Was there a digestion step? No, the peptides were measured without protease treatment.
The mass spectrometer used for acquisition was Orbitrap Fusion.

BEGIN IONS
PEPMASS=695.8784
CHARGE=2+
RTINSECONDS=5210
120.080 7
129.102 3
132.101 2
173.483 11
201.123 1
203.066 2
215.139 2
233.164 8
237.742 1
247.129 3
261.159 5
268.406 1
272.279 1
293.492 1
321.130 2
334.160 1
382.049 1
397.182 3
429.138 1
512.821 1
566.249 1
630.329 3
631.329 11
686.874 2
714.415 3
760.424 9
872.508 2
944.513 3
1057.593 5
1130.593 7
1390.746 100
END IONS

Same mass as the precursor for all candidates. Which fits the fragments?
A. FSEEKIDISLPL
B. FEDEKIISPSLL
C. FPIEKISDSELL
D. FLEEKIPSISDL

D
Number of matched b and y ions: 2 for A, 2 for B, 2 for C and 11 for D.

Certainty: near certain
Assignments: 120.080 F immonium; 132.101 y1; 233.164 a2; 247.129 y2; 261.159 b2; 334.160 y3; 630.329 b11++; 631.329 y6; 686.874 p-H2O++; 760.424 b6; 872.508 y8; 944.513 b8; 1057.593 b9; 1130.593 y10; 1390.746 p